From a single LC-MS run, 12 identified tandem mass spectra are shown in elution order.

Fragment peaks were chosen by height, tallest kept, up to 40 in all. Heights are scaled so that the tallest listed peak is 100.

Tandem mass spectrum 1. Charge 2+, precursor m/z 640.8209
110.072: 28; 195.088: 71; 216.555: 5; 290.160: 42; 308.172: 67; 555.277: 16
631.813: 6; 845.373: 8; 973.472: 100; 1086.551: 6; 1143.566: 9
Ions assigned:
| m/z | ion |
|---|---|
| 973.47 | y9 |
| 1086.55 | y10 +I |
| 1143.57 | y11 +G |
| 195.09 | b2 +HG |
| 308.17 | b3 +I |
| 290.16 | b3-H2O |
| 631.81 | prec-H2O²⁺ |
| 110.07 | Imm-H |
Proposed sequence: HGIPANSRDEGK [good, 90%]
Precursor error: +0.3 ppm
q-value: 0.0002
From protein: Serine/threonine specific protein phosphatase (pphA, Q0RB14)

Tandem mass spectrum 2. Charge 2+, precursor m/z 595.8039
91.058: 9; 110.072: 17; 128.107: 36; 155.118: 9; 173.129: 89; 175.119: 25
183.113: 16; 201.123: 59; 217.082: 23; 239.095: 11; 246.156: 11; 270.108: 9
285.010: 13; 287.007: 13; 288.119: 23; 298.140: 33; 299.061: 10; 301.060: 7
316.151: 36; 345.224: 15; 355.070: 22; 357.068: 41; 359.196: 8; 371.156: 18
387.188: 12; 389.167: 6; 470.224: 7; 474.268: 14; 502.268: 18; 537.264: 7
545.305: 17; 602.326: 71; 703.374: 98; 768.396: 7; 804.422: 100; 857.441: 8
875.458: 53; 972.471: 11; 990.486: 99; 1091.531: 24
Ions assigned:
| m/z | ion |
|---|---|
| 175.12 | y1 +R |
| 246.16 | y2 +A |
| 345.22 | y3 +V |
| 474.27 | y4 +E |
| 545.31 | y5 +A |
| 602.33 | y6 +G |
| 703.37 | y7 +T |
| 804.42 | y8 +T |
| 875.46 | y9 +A |
| 990.49 | y10 +D |
| 1091.53 | y11 +T |
| 201.12 | b2 +VT |
| 316.15 | b3 +D |
| 387.19 | b4 +A |
| 857.44 | y9-H2O |
| 972.47 | y10-H2O |
| 537.26 | y11-H2O²⁺ |
| 183.11 | b2-H2O |
| 298.14 | b3-H2O |
| 470.22 | b5-H2O |
| 173.13 | a2 |
| 217.08 | internal TD |
| 270.11 | internal TDA-H2O |
| 288.12 | internal TDA |
| 389.17 | internal TDAT |
Proposed sequence: VTDATTGAEVAR [firm, 99%]
Precursor error: -0.5 ppm
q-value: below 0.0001
From protein: Tellurium resistance protein (FRAAL5064, Q0RFN7)

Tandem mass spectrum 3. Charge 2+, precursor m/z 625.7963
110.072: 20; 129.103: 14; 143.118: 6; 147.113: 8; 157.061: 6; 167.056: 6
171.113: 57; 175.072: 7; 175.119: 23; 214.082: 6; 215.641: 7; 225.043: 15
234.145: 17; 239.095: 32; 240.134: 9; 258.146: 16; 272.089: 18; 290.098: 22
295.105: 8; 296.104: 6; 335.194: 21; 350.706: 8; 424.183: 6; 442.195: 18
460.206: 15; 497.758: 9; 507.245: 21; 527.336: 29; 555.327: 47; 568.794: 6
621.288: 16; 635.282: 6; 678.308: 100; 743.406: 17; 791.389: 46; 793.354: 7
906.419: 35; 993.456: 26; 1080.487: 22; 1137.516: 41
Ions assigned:
| m/z | ion |
|---|---|
| 147.11 | y1 +K |
| 234.15 | y2 +S |
| 335.19 | y3 +T |
| 507.25 | y5 +GD |
| 621.29 | y6 +N |
| 678.31 | y7 +G |
| 791.39 | y8 +L |
| 906.42 | y9 +D |
| 993.46 | y10 +S |
| 1080.49 | y11 +S |
| 1137.52 | y12 +G |
| 171.11 | b2 +LG |
| 258.15 | b3 +S |
| 460.21 | b5 +SD |
| 129.10 | y1-H2O |
| 240.13 | b3-H2O |
| 442.20 | b5-H2O |
| 143.12 | a2 |
| 157.06 | internal SS-H2O |
| 175.07 | internal SS |
| 272.09 | internal SSD-H2O |
| 290.10 | internal SSD |
Proposed sequence: LGSSDLGNGDTSK [firm, 99%]
Precursor error: -0.5 ppm
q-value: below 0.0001
From protein: Integral membrane export protein (FRAAL1424, Q0RQU1)

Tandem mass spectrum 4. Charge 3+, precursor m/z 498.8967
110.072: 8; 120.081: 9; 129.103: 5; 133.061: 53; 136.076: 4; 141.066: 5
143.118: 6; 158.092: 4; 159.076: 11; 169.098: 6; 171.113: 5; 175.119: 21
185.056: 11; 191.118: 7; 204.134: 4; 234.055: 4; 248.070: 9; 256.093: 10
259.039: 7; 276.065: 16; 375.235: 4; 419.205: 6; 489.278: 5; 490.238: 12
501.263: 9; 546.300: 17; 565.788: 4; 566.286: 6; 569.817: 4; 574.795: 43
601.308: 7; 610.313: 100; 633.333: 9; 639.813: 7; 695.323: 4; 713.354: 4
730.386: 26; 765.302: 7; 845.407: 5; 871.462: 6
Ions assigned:
| m/z | ion |
|---|---|
| 175.12 | y1 +R |
| 375.24 | y3 +TV |
| 489.28 | y4 +N |
| 546.30 | y5 +G |
| 633.33 | y6 +S |
| 730.39 | y7 +P |
| 845.41 | y8 +D |
| 501.26 | y9²⁺ +R |
| 574.80 | y10²⁺ +F |
| 610.31 | y11²⁺ +A |
| 276.07 | b2 +DC[+57.0215] |
| 765.30 | b6 |
| 158.09 | y1-NH3 |
| 713.35 | y7-NH3 |
| 565.79 | y10-H2O²⁺ |
| 566.29 | y10-NH3²⁺ |
| 601.31 | y11-H2O²⁺ |
| 248.07 | a2 |
| 419.21 | internal FRD |
| 490.24 | internal AFRD |
| 120.08 | Imm-F |
Proposed sequence: DC[+57.0215]AFRDPSGNTVR [firm, 99%]
Precursor error: +0.1 ppm
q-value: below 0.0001
From protein: Lyase (FRAAL2073, Q0RP13)

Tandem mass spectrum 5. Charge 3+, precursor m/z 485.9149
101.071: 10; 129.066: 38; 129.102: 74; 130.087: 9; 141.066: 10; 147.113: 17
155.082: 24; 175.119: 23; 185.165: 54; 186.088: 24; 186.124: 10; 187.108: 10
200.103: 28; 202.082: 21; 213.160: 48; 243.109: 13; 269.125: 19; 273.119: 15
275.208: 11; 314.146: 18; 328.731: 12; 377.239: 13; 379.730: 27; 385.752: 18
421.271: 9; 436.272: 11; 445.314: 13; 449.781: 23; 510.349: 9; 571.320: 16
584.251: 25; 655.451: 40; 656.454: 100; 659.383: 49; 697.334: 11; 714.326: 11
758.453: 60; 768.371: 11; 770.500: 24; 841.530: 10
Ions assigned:
| m/z | ion |
|---|---|
| 147.11 | y1 +K |
| 714.33 | y5 |
| 186.12 | b2 +GK |
| 129.10 | y1-H2O |
| 130.09 | y1-NH3 |
Proposed sequence: GKDVDKVWFM[+15.9949]SK [good, 90%]
Precursor error: +0.1 ppm
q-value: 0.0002
From protein: Transport associated protein (FRAAL6074, Q0RCX6)

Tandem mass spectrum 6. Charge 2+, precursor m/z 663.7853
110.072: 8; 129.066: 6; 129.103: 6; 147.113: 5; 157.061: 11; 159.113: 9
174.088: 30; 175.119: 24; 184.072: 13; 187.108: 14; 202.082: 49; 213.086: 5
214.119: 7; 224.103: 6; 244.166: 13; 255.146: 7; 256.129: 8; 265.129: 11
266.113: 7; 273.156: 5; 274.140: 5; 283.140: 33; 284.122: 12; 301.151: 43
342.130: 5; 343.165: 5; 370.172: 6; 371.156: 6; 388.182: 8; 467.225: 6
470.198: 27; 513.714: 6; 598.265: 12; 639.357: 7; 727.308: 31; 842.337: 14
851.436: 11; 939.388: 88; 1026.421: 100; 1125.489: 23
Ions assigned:
| m/z | ion |
|---|---|
| 175.12 | y1 +R |
| 467.23 | y3 +YE |
| 598.27 | y4 +M |
| 727.31 | y5 +E |
| 842.34 | y6 +D |
| 939.39 | y7 +P |
| 470.20 | y7²⁺ |
| 1026.42 | y8 +S |
| 513.71 | y8²⁺ |
| 1125.49 | y9 +V |
| 202.08 | b2 +NS |
| 301.15 | b3 +V |
| 388.18 | b4 +S |
| 184.07 | b2-H2O |
| 283.14 | b3-H2O |
| 284.12 | b3-NH3 |
| 370.17 | b4-H2O |
| 371.16 | b4-NH3 |
| 174.09 | a2 |
| 273.16 | a3 |
| 159.11 | internal SV-CO |
| 187.11 | internal SV |
| 213.09 | internal PD |
| 256.13 | internal SVS-H2O |
| 274.14 | internal SVS |
| 342.13 | internal PDE |
Proposed sequence: NSVSPDEMYER [firm, 99%]
Precursor error: +0.2 ppm
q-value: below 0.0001
From protein: Leucine--tRNA ligase (leuS, Q0RCJ1)

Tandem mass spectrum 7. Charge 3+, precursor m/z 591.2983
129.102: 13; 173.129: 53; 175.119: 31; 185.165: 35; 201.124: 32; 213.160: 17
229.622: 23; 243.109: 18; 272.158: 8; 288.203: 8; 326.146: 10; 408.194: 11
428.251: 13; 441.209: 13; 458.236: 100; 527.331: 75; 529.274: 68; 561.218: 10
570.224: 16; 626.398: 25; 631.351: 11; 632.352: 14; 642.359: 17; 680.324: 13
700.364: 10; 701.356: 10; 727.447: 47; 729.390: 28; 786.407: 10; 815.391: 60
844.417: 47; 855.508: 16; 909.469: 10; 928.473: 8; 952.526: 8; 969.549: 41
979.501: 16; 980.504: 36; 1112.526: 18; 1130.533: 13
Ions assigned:
| m/z | ion |
|---|---|
| 175.12 | y1 +R |
| 458.24 | y4 +PGE |
| 229.62 | y4²⁺ |
| 529.27 | y5 +A |
| 642.36 | y6 +L |
| 729.39 | y7 +S |
| 844.42 | y8 +D |
| 428.25 | b4 |
| 700.36 | b7 +GSQ |
| 815.39 | b8 +D |
| 408.19 | b8²⁺ |
| 928.47 | b9 +I |
| 1130.53 | b11 +DS |
| 441.21 | y4-NH3 |
| 1112.53 | b11-H2O |
| 173.13 | internal SL-CO |
| 201.12 | internal SL |
| 272.16 | internal SLA |
Proposed sequence: KALDGSQDIDSLAPGER [firm, 99%]
Precursor error: -1.0 ppm
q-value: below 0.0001
From protein: Halogenase (FRAAL4634, Q0RGW0)
Probably mixed in: IVNQTVPAALR (2+), giving b2 213.16, y2 288.20, y5 527.33, y6 626.40, y7 727.45, y8 855.51, y9 969.55

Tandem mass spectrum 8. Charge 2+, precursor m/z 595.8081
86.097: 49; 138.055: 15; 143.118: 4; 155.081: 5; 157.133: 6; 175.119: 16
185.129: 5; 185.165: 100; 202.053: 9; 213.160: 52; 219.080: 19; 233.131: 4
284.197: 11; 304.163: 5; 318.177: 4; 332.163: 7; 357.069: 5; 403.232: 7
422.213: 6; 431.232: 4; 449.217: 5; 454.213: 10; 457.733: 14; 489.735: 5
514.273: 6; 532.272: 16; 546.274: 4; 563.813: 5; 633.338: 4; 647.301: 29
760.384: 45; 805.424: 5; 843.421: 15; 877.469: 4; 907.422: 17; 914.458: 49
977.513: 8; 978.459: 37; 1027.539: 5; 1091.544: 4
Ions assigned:
| m/z | ion |
|---|---|
| 175.12 | y1 +R |
| 304.16 | y2 +E |
| 403.23 | y3 +V |
| 532.27 | y4 +E |
| 647.30 | y5 +D |
| 760.38 | y6 +L |
| 907.42 | y7 +M[+15.9949] |
| 454.21 | y7²⁺ |
| 978.46 | y8 +A |
| 489.74 | y8²⁺ |
| 1091.54 | y9 +L |
| 546.27 | y9²⁺ |
| 213.16 | b2 +VL |
| 284.20 | b3 +A |
| 431.23 | b4 +M[+15.9949] |
| 843.42 | y7-CH4SO |
| 422.21 | y7-CH4SO²⁺ |
| 914.46 | y8-CH4SO |
| 457.73 | y8-CH4SO²⁺ |
| 1027.54 | y9-CH4SO |
| 514.27 | y9-CH4SO²⁺ |
| 185.17 | a2 |
| 563.81 | prec-CH4SO²⁺ |
| 157.13 | internal LA-CO |
| 185.13 | internal LA |
| 219.08 | internal AM[+15.9949] |
| 332.16 | internal LAM[+15.9949] |
| 86.10 | Imm-L/I |
Proposed sequence: VLAM[+15.9949]LDEVER [firm, 99%]
Precursor error: +0.3 ppm
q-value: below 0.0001
From protein: Putative citrate synthase 2 (FRAAL0109, Q0RUF1)

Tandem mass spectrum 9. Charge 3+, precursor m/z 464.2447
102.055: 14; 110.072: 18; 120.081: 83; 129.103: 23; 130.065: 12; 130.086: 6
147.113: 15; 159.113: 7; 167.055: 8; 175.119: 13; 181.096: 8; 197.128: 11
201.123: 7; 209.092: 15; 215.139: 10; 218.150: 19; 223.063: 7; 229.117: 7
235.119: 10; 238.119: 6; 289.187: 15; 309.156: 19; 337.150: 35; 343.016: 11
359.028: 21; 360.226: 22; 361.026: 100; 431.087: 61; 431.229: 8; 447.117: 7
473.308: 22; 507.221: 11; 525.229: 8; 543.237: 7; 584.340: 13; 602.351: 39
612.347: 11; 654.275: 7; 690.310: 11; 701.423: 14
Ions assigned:
| m/z | ion |
|---|---|
| 147.11 | y1 +K |
| 218.15 | y2 +A |
| 289.19 | y3 +A |
| 360.23 | y4 +A |
| 473.31 | y5 +L |
| 602.35 | y6 +E |
| 701.42 | y7 +V |
| 543.24 | b6 |
| 690.31 | b7 +F |
| 129.10 | y1-H2O |
| 130.09 | y1-NH3 |
| 201.12 | y2-NH3 |
| 584.34 | y6-H2O |
| 209.09 | b2-H2O |
| 337.15 | b4-H2O |
| 525.23 | b6-H2O |
| 102.06 | a1 |
| 229.12 | internal VE |
| 120.08 | Imm-F |
Proposed sequence: EPGASTFVELAAAK [firm, 99%]
Precursor error: -1.2 ppm
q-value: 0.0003
From protein: Aminopeptidase N (FRAAL1858, Q0RPM3)

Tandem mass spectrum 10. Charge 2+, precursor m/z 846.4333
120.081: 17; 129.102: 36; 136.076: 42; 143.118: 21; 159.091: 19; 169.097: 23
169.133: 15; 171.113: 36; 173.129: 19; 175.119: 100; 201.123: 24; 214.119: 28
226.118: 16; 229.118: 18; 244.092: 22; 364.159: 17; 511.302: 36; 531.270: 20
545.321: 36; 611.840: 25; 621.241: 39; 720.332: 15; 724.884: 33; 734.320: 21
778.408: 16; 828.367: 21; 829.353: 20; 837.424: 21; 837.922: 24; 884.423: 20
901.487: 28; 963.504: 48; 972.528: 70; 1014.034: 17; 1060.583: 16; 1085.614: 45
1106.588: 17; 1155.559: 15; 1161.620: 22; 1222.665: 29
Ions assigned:
| m/z | ion |
|---|---|
| 175.12 | y1 +R |
| 545.32 | y4 +AWL |
| 901.49 | y7 +QLD |
| 972.53 | y8 +A |
| 1085.61 | y9 +L |
| 1222.67 | y10 +H |
| 611.84 | y10²⁺ |
| 724.88 | y12²⁺ +PE |
| 244.09 | b2 +EN |
| 720.33 | b6 |
| 837.42 | prec-H2O²⁺ |
| 837.92 | prec-NH3²⁺ |
| 201.12 | internal LD-CO |
| 229.12 | internal LD |
| 364.16 | internal PEH |
| 159.09 | Imm-W |
Proposed sequence: ENPEHLAQLDAWLR [good, 90%]
Precursor error: +5.5 ppm
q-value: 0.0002
From protein: Phosphoketolase (FRAAL3470, Q0RK45)

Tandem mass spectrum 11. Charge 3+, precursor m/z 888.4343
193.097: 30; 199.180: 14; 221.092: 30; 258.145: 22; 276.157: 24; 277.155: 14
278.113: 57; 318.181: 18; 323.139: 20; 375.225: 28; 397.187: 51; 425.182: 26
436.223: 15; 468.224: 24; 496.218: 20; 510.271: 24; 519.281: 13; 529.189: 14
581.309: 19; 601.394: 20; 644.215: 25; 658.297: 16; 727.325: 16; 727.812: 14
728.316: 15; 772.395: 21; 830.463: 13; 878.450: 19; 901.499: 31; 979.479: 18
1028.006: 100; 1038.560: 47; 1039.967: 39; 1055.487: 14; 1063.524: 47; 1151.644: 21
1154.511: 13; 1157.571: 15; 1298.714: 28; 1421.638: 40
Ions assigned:
| m/z | ion |
|---|---|
| 276.16 | y2 +EK |
| 375.23 | y3 +V |
| 601.39 | y5 +LL |
| 830.46 | y7 +ND |
| 901.50 | y8 +A |
| 1038.56 | y9 +H |
| 1151.64 | y10 +L |
| 1298.71 | y11 +F |
| 878.45 | y16²⁺ |
| 979.48 | y18²⁺ +SD |
| 1028.01 | y19²⁺ +P |
| 1063.52 | y20²⁺ +A |
| 221.09 | b2 +GY |
| 278.11 | b3 +G |
| 425.18 | b4 +F |
| 258.15 | y2-H2O |
| 193.10 | a2 |
| 397.19 | a4 |
| 318.18 | internal GFI |
| 529.19 | internal PSDGGD |
Proposed sequence: GYGFIAPSDGGDDIFLHANDLLVEK [firm, 99%]
Precursor error: -3.9 ppm
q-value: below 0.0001
From protein: DNA binding protein (FRAAL2402, Q0RN42)

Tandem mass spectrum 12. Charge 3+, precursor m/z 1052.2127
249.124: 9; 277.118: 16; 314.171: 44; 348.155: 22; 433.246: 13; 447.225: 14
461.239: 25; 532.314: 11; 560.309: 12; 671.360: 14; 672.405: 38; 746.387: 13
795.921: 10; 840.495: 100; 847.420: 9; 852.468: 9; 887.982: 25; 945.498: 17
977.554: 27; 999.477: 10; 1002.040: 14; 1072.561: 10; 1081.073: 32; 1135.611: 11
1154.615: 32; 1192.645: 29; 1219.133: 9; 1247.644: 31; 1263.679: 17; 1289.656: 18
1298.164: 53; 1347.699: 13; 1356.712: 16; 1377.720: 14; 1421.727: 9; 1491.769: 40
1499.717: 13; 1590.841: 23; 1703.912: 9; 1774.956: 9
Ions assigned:
| m/z | ion |
|---|---|
| 672.41 | y6 |
| 840.50 | y8 +PA |
| 977.55 | y9 +H |
| 1192.65 | y12 +GGT |
| 1263.68 | y13 +A |
| 1377.72 | y14 +N |
| 1491.77 | y15 +N |
| 746.39 | y15²⁺ |
| 1590.84 | y16 +V |
| 795.92 | y16²⁺ |
| 1703.91 | y17 +L |
| 852.47 | y17²⁺ |
| 1774.96 | y18 +A |
| 887.98 | y18²⁺ |
| 945.50 | y19²⁺ +D |
| 1002.04 | y20²⁺ +L |
| 1081.07 | y22²⁺ +GT |
| 1154.62 | y23²⁺ +F |
| 1219.13 | y24²⁺ +E |
| 1247.64 | y25²⁺ +G |
| 1298.16 | y26²⁺ +T |
| 1347.70 | y27²⁺ +V |
| 314.17 | b3 +LAE |
| 461.24 | b4 +F |
| 560.31 | b5 +V |
| 847.42 | b8 +TGE |
| 1072.56 | y22-NH3²⁺ |
| 1289.66 | y26-NH3²⁺ |
| 433.25 | a4 |
| 532.31 | a5 |
| 249.12 | internal EF-CO |
| 277.12 | internal EF |
| 348.16 | internal AEF |
| 447.23 | internal AEFV |
Proposed sequence: LAEFVTGEFGTLDALVNNAGGTHPAPVTSLR [firm, 99%]
Precursor error: +2.2 ppm
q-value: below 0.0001
From protein: 3-oxacyl-ACP reductase (FRAAL0883, Q0RSB4)

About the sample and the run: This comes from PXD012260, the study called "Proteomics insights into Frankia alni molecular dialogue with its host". Source organism: Frankia alni ACN14a. Sample details: strain: ACN14a. Digestion: trypsin. Spectra from Q Exactive.